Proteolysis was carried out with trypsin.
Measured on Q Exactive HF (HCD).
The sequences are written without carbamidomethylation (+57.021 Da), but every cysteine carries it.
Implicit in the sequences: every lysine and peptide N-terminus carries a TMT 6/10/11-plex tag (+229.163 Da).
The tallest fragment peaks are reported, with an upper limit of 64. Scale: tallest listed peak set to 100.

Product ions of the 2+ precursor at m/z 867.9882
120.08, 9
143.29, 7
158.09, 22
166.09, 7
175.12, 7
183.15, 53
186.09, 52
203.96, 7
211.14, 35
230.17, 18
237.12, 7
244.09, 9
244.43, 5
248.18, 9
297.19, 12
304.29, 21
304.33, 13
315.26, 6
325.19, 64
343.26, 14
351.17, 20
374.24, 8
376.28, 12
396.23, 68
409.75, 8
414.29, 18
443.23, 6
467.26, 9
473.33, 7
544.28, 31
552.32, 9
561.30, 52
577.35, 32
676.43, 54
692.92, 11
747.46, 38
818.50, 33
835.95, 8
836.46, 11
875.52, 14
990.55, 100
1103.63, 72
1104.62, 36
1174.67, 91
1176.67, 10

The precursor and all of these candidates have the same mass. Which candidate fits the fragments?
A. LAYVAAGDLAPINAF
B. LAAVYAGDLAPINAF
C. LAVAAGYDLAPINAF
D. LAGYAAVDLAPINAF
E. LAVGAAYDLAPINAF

Selected: A, LAYVAAGDLAPINAF. Ion types: b and y; matched: 14 for A, 12 for B, 10 for C, 10 for D and 10 for E.

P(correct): 99%
Labelled peaks: 990.55 -> b8; 1174.67 -> b10; 1103.63 -> b9; 396.23 -> int(APIN); 325.19 -> int(PIN); 676.43 -> b4; 183.15 -> int(PI-CO); 186.09 -> int(NA); 561.30 -> y5; 747.46 -> b5; 211.14 -> int(PI); 818.50 -> b6; 577.35 -> b3; 544.28 -> y5-NH3; 158.09 -> int(NA-CO); 351.17 -> y3; 414.29 -> b2; 230.17 -> intact tag; 343.26 -> b1; 875.52 -> b7; 120.08 -> Imm-F; 244.09 -> int(AGD); 166.09 -> y1; 237.12 -> y2; 315.26 -> a1